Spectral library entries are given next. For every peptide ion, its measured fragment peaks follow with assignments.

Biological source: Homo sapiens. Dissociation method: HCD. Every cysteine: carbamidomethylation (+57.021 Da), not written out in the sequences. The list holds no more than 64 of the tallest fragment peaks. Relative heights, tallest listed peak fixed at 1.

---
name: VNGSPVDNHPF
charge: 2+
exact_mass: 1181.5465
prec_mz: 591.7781
mz: [110.071, 117.102, 169.097, 169.133, 172.071, 186.123, 197.092, 197.128, 214.118, 224.066, 241.093, 252.109, 253.130, 259.103, 263.139, 271.139, 285.009, 295.140, 296.122, 299.061, 312.164, 313.150, 323.134, 330.176, 340.161, 341.142, 355.069, 358.171, 367.135, 382.188, 400.197, 413.197, 426.195, 447.707, 514.240, 515.720, 519.261, 529.917, 535.262, 545.245, 546.230, 563.254, 563.325, 573.767, 574.266, 629.266, 650.289, 660.309, 679.315, 689.301, 707.308, 728.333, 808.361, 821.356, 825.387, 827.211, 912.420, 951.433, 952.411, 956.244, 969.441, 1048.448, 1083.480, 1094.455]
intensity: [0.06, 0.04, 0.11, 0.05, 0.09, 0.07, 0.13, 0.03, 0.33, 0.04, 0.06, 0.07, 0.07, 0.08, 0.26, 0.21, 0.03, 0.06, 0.06, 0.03, 0.06, 0.27, 0.08, 0.03, 0.17, 0.06, 0.13, 0.07, 0.06, 0.03, 0.06, 0.31, 0.04, 0.03, 0.10, 0.05, 0.03, 0.03, 0.20, 0.03, 0.07, 0.46, 0.04, 0.03, 0.05, 0.16, 0.04, 0.03, 0.05, 0.03, 0.12, 0.08, 0.09, 0.03, 1.00, 0.05, 0.07, 0.03, 0.04, 0.05, 0.31, 0.04, 0.08, 0.03]
ann: ["Imm-H", null, null, "internal PV-CO", "internal NG", "a2", "b2-NH3", "internal PV", "b2", null, "internal NGS-H2O", "internal NH", "b3-H2O", "internal NGS", "y2", "b3", null, null, null, null, null, null, null, "a4", "b4-H2O", "b4-NH3", null, "b4", "internal DNH", "y3-H2O", "y3", "y7^2+", "internal PVDN", "y8-H2O^2+", "y4", null, null, null, null, null, null, "internal PVDNH", null, null, null, "y5", null, "internal PVDNHP", null, null, null, "y6", "y7-NH3", null, "y7", null, "y8", "y9-H2O", "y9-NH3", null, "y9", null, "y10", null]
Posterior probability: 0.99